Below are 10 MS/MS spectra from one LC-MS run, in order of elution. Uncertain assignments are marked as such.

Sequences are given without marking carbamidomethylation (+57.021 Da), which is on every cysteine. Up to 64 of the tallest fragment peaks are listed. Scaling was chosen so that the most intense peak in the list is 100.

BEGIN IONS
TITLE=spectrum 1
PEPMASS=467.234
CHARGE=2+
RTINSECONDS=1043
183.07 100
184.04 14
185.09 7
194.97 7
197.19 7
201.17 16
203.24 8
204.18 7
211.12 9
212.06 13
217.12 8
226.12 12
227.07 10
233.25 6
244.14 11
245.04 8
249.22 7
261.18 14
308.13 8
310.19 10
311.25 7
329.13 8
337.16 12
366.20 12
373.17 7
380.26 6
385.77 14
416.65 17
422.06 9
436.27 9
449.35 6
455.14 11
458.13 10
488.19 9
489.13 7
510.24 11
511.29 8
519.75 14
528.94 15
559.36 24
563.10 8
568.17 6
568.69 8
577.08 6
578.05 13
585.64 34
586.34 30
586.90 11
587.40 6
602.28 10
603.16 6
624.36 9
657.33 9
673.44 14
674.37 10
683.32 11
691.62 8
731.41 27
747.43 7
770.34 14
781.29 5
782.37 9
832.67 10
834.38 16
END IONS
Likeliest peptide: unassigned

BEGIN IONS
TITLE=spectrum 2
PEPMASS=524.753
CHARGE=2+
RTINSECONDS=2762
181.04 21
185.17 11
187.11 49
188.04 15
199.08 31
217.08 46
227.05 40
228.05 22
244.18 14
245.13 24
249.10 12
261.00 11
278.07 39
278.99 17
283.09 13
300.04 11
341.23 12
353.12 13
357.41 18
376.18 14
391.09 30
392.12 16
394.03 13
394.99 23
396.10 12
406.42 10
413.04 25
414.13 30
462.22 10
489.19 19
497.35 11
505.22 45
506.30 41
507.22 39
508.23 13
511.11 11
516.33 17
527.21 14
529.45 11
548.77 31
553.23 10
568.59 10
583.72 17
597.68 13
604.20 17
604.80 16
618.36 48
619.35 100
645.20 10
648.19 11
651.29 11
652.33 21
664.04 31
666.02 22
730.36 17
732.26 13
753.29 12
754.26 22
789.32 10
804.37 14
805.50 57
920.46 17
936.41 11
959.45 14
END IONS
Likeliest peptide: unidentified

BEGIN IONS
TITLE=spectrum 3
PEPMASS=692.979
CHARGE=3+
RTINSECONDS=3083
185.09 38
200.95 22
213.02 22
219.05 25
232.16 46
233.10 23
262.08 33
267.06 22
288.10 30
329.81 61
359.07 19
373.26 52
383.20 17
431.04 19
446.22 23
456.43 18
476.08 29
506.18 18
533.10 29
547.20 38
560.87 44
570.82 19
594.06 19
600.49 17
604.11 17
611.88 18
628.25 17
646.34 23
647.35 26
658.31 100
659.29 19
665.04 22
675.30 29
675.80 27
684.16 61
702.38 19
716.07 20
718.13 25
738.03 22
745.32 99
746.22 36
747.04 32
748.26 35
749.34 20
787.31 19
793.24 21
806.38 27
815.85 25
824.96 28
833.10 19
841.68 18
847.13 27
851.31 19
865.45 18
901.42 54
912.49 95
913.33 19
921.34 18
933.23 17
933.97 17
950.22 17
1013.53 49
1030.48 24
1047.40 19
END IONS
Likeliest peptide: SIEGTADDEEEGVSPDSAIR
Est. probability: 99%
Calculated mass: 2075.9131 Da
Fragment assignments:
m/z 288.10: y2
m/z 329.81: y6^2
m/z 359.07: y3
m/z 373.26: y7^2
m/z 446.22: y4
m/z 658.31: y6
m/z 659.29: y6 M+1
m/z 702.38: y13^2
m/z 745.32: y7
m/z 746.22: y7 M+1
m/z 901.42: y9
m/z 1030.48: y10
m/z 1047.40: b10

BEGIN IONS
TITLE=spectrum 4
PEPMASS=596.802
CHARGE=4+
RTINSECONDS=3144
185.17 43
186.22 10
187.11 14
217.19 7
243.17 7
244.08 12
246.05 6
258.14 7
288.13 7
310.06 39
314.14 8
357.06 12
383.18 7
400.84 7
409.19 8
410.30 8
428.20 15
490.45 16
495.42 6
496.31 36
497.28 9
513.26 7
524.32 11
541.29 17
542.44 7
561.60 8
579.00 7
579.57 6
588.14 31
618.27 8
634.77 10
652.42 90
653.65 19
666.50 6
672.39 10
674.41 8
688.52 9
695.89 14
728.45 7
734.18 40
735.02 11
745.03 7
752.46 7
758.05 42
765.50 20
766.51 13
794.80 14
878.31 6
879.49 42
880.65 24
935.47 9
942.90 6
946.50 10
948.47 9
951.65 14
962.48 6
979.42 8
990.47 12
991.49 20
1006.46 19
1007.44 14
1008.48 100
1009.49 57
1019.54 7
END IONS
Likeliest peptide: LADALQELRAQHEDQVEQYK
Est. probability: 65%
Fragment assignments:
m/z 185.17: b2
m/z 310.06: y2
m/z 541.29: b10^2
m/z 652.42: y10^2
m/z 666.50: y5
m/z 672.39: y16^3
m/z 695.89: y17^3
m/z 734.18: y18^3
m/z 758.05: y19^3

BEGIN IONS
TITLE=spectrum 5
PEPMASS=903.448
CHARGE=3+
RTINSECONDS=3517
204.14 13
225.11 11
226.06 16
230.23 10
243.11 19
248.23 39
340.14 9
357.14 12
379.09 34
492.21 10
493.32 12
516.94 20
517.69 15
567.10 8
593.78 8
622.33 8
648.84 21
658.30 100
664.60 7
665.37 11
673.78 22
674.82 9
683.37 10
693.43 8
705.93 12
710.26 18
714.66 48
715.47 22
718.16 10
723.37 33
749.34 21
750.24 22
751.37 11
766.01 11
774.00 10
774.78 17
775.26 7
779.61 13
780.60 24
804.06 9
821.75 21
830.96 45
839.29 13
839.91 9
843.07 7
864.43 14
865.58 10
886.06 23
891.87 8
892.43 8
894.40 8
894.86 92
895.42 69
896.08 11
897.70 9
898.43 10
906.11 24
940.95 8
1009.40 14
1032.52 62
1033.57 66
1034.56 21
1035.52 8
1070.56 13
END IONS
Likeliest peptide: QNNPVQNEHSSQVLTPADGPSFTLK
Est. probability: 90%
Calculated mass: 2707.3202 Da
Fragment assignments:
m/z 225.11: b2-18
m/z 226.06: b2-17
m/z 243.11: b2
m/z 340.14: b3-17
m/z 357.14: b3
m/z 516.94: y10^2
m/z 664.60: y13-18^2
m/z 749.34: y7
m/z 839.29: b15^2
m/z 864.43: y8
m/z 865.58: y8 M+1
m/z 897.70: precursor-18^3
m/z 1009.40: b19^2
m/z 1032.52: y10

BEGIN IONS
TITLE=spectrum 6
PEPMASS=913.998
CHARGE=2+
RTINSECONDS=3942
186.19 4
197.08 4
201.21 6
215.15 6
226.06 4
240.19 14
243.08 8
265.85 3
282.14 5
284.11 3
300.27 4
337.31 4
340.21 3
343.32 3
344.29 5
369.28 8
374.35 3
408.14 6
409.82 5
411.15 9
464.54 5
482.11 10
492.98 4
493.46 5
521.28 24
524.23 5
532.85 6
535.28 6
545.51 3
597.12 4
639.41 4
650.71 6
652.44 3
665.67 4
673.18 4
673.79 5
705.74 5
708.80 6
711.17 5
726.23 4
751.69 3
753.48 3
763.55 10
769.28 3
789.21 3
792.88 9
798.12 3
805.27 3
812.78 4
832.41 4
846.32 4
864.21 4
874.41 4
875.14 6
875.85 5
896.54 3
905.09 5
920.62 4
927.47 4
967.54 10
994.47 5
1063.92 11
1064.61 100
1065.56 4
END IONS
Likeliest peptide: EIPAAPALPPTPTPTPEK
Est. probability: 90%
Calculated mass: 1825.9826 Da
Fragment assignments:
m/z 215.15: a2
m/z 243.08: b2
m/z 340.21: b3
m/z 411.15: b4
m/z 482.11: b5
m/z 763.55: b8
m/z 792.88: y16^2
m/z 967.54: y9
m/z 1064.61: y10
m/z 1065.56: y10 M+1

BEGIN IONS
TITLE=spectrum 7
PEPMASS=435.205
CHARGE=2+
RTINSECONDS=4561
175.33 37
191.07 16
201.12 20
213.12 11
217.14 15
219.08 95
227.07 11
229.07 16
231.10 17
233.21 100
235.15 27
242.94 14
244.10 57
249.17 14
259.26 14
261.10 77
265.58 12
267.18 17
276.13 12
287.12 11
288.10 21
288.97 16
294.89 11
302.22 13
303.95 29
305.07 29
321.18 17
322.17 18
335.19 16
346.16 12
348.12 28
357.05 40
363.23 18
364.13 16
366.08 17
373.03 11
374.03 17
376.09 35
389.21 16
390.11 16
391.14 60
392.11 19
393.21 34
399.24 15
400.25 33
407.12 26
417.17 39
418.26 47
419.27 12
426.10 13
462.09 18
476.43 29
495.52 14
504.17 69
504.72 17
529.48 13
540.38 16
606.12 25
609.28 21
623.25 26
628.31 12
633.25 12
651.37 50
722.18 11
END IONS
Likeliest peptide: FLDQFAE
Est. probability: 65%
Fragment assignments:
m/z 219.08: y2
m/z 233.21: a2
m/z 261.10: b2
m/z 348.12: a3 or y3-18
m/z 366.08: y3
m/z 376.09: b3
m/z 426.10: precursor-18^2
m/z 504.17: b4
m/z 609.28: y5
m/z 633.25: b5-18
m/z 651.37: b5
m/z 722.18: y6 or b6

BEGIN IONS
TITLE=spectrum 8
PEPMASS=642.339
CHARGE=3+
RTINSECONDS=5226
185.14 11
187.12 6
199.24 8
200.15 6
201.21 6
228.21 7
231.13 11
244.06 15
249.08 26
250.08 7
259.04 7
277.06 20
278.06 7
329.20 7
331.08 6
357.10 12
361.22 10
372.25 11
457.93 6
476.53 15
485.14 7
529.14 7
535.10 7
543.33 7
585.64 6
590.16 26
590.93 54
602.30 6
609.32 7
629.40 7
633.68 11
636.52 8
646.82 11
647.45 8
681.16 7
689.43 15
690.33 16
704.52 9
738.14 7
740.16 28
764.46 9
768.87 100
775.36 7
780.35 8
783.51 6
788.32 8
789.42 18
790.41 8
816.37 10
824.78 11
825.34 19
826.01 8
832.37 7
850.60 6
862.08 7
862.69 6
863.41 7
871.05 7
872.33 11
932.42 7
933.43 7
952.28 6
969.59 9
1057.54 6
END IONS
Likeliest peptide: EFLGGEIPLHQLDDLTK
Est. probability: 99%
Calculated mass: 1923.9942 Da
Fragment assignments:
m/z 231.13: y2-17
m/z 249.08: a2
m/z 277.06: b2
m/z 361.22: y3
m/z 372.25: b3-18
m/z 476.53: y4 or y8-18^2
m/z 646.82: y11^2
m/z 704.52: y6
m/z 740.16: y13^2
m/z 768.87: y14^2
m/z 825.34: y15^2
m/z 832.37: y7
m/z 969.59: y8

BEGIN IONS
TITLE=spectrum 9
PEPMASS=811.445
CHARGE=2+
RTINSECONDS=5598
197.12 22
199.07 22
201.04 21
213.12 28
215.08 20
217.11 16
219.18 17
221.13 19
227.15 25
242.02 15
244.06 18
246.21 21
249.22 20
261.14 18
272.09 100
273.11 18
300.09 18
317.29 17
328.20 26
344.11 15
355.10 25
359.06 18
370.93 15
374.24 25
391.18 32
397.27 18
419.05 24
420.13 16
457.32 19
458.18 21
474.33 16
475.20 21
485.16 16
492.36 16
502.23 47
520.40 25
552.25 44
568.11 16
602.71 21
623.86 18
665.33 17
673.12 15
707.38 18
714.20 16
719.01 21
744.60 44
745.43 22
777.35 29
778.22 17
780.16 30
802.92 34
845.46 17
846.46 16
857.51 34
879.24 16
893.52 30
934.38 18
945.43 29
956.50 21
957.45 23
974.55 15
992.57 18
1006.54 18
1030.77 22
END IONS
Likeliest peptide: not identified

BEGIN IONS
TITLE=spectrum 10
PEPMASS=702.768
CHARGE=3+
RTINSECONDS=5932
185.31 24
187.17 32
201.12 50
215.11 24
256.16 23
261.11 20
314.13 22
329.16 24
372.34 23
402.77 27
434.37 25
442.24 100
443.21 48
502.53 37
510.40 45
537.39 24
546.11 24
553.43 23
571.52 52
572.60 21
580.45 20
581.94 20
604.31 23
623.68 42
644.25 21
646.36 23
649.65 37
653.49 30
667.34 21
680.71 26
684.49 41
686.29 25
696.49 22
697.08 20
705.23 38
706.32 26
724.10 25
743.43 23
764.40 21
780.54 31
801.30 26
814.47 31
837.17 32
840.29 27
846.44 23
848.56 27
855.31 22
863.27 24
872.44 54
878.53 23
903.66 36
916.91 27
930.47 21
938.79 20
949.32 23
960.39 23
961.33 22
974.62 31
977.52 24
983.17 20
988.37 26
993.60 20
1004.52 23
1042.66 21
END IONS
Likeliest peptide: TINIPLLTVVDLAQLTLLR
Est. probability: 80%
Fragment assignments:
m/z 187.17: a2
m/z 201.12: y3^2
m/z 215.11: b2
m/z 329.16: b3
m/z 372.34: y6^2
m/z 442.24: b4
m/z 502.53: y4
m/z 571.52: y10^2
m/z 697.08: precursor-18^3
m/z 743.43: y6
m/z 814.47: y7
m/z 848.56: b8-18
m/z 1042.66: y9

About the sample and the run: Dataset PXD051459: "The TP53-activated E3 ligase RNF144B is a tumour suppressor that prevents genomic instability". The specimen is from Mus musculus. The study asks which proteins the TP53 target E3 ubiquitin ligase RNF144B controls during suppression of transformation. Oncogene-expressing (E1A and HRas G12V) mouse embryonic fibroblasts carrying a control shRNA against Renilla luciferase or an shRNA against Rnf144b were compared by label-free steady-state proteomics in three biological replicates each. Sample details: material: oncogene-expressing (E1A, HRas G12V) mouse embryonic fibroblasts; genotype: Rnf144b knockdown (shRNA); medium: DMEM with 10% FBS. Peptides were produced with trypsin as the protease. Peptides were fragmented with HCD and the spectra were recorded on Orbitrap Eclipse. Low-resolution MS/MS; allow 0.5 m/z on fragment masses.